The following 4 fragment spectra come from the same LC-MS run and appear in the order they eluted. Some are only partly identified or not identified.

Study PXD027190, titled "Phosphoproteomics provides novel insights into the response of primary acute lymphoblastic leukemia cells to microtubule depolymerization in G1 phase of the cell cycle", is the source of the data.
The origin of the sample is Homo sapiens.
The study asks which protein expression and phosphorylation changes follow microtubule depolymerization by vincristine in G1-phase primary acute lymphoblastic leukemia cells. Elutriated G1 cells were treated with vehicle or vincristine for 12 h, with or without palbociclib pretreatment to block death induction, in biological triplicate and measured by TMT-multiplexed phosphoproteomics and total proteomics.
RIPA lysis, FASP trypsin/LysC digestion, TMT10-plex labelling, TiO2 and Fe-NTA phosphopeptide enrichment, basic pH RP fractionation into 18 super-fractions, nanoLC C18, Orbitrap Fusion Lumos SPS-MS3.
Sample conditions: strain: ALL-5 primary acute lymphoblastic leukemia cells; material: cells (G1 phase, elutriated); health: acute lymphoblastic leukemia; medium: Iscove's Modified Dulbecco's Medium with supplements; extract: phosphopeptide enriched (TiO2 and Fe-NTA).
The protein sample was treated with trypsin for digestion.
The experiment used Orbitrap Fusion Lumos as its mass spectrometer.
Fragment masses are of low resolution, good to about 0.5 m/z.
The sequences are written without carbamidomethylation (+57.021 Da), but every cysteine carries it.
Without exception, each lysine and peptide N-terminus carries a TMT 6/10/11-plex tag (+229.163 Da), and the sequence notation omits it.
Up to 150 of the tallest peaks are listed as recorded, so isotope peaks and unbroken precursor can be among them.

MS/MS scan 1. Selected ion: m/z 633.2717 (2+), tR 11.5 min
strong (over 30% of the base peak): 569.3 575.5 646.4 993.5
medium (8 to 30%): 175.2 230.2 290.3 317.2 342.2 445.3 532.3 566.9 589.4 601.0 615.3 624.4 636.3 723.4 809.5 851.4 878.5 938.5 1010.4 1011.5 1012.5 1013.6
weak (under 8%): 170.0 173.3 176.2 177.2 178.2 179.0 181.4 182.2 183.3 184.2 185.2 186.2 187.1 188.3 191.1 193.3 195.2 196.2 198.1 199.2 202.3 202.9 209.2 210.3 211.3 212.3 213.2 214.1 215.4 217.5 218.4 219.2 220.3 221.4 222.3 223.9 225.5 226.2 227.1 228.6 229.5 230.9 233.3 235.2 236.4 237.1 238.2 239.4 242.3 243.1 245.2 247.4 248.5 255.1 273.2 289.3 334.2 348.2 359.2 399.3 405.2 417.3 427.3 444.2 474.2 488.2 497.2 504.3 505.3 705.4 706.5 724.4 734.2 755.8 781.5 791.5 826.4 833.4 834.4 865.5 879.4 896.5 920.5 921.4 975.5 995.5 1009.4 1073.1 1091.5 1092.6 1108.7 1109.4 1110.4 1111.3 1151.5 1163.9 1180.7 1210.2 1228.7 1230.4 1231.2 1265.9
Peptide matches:
1. SQSGGYS[Phospho]DR, near certain
Mods: phosphorylation on S7; Theoretical neutral mass: 1264.5288 Da; Precursor error: +0.0 ppm; Bond coverage: 8 of 8
Labelled peaks: 175.2 is y1 | 273.2 is y2-NH3 | 289.3 is a1 | 290.3 is y2 | 317.2 is b1 | 359.2 is y3-H3PO4 | 417.3 is a2 | 427.3 is b2-H2O | 445.3 is b2 | 504.3 is a3 | 532.3 is b3 | 589.4 is b4 | 624.4 is prec-H2O^2 | 636.3 is y6-H3PO4 | 646.4 is b5 | 723.4 is y7-H3PO4 | 724.4 is y7-H3PO4 isotope | 781.5 is a6 | 809.5 is b6 | 851.4 is y8-H3PO4 | 878.5 is b7-H3PO4 | 879.4 is b7-H3PO4 isotope | 993.5 is b8-H3PO4 | 1091.5 is b8 | 1092.6 is b8 isotope

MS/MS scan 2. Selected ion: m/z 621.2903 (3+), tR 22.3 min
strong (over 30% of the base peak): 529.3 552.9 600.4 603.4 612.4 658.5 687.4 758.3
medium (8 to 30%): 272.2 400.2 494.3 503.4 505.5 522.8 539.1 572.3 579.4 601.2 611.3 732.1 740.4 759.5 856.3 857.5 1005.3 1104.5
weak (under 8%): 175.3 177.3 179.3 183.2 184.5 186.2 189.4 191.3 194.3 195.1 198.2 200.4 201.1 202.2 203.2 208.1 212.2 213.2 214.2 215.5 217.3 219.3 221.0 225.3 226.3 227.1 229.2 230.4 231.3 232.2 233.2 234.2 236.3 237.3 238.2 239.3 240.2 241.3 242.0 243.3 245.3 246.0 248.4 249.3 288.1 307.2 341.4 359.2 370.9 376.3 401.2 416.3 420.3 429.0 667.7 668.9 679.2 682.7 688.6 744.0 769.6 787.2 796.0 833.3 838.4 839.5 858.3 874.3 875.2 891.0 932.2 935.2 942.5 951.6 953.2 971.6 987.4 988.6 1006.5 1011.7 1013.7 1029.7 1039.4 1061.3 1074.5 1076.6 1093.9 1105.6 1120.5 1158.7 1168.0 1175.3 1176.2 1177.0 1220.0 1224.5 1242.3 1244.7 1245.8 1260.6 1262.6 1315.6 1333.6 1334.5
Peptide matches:
1. TST[Phospho]TSSMVASAEQPR, long shot
2. TSTT[Phospho]SSMVASAEQPR, long shot
3. TS[Phospho]TTSSMVASAEQPR, long shot
4. TSTTS[Phospho]SMVASAEQPR, long shot
Positional isomers that this scan does not fully resolve.
Labelled peaks (first sequence): 272.2 is y2 | 400.2 is y3 | 401.2 is y3 isotope | 420.3 is y8-H2O^2 | 494.3 is b7-H2O^2 | 503.4 is b7^2 | 529.3 is y4 | 539.1 is b9-H3PO4^2 | 552.9 is b8^2 | 579.4 is b9-H2O^2 | 600.4 is y5 | 658.5 is b11-H2O^2 | 687.4 is y6 | 732.1 is b12^2 | 740.4 is y7-H2O | 758.3 is y7 | 839.5 is y8-H2O | 856.3 is b6-H2O | 857.5 is y8 | 858.3 is y8 isotope | 874.3 is b6 | 875.2 is b6 isotope | 987.4 is b7-H2O | 1005.3 is b7 | 1104.5 is b8 | 1105.6 is b8 isotope

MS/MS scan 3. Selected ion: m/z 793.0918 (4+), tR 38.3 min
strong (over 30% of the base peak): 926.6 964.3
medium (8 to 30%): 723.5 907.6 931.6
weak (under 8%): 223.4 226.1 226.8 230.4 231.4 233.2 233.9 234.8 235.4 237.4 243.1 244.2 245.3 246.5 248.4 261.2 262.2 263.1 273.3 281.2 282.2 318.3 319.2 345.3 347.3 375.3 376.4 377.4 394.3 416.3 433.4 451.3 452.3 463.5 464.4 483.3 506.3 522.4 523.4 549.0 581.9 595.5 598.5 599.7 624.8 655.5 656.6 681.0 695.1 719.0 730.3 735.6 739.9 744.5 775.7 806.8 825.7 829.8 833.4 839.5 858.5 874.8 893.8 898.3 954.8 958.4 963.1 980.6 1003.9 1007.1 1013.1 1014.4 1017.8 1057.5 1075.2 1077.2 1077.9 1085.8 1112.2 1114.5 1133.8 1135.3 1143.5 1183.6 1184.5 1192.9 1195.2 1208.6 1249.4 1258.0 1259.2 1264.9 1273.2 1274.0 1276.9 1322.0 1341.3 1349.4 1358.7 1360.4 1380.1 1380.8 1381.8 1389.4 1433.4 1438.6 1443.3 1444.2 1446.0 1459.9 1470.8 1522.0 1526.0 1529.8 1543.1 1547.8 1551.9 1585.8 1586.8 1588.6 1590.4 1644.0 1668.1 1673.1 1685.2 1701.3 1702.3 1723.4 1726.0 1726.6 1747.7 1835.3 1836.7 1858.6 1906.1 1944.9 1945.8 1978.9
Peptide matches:
1. DEKKEES[Phospho]EES[Phospho]DDDMGFGLFD, very likely
Mods: phosphorylation on S7 and phosphorylation on S10; Theoretical neutral mass: 3168.3380 Da; Precursor error: +0.0 ppm; Bond coverage: 5 of 19
Labelled peaks: 281.2 is y2 | 723.5 is b6^2 | 839.5 is b14^3 | 858.5 is b15^3 | 874.8 is b16-H3PO4^3 | 1013.1 is b19^3

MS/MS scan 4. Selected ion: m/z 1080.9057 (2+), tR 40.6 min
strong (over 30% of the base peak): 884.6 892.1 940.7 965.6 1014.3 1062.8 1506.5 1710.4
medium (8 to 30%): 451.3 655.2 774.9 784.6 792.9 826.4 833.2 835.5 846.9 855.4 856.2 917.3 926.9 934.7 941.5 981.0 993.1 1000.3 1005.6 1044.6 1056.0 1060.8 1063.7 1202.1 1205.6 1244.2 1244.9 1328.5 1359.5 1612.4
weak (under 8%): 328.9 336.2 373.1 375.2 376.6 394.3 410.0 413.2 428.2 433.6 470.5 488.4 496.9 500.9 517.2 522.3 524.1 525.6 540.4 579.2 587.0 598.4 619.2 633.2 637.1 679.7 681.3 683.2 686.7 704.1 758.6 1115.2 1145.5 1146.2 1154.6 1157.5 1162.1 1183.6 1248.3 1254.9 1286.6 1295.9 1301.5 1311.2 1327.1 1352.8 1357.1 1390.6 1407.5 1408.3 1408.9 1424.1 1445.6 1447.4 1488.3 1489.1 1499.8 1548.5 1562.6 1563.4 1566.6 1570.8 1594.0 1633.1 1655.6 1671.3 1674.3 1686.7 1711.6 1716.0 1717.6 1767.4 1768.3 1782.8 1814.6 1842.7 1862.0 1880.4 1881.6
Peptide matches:
1. EESEES[Phospho]DEDM[Oxidation]GFGLFD, near certain
Mods: phosphorylation on S6 and oxidation on M10; Theoretical neutral mass: 2159.7969 Da; Precursor error: -0.0 ppm; Bond coverage: 9 of 15
Labelled peaks: 394.3 is y3 | 451.3 is y4 | 488.4 is b2 | 655.2 is y6 | 833.2 is b5 | 917.3 is y8 | 965.6 is b15-H3PO4^2 | 1000.3 is b6 | 1115.2 is b7 | 1244.2 is b8 | 1328.5 is y11 | 1359.5 is y12-H3PO4 or b9 | 1506.5 is b10 | 1563.4 is b11 | 1612.4 is b12-H3PO4 | 1655.6 is y14-H2O | 1710.4 is b12 | 1711.6 is b12 isotope | 1782.8 is b14-H3PO4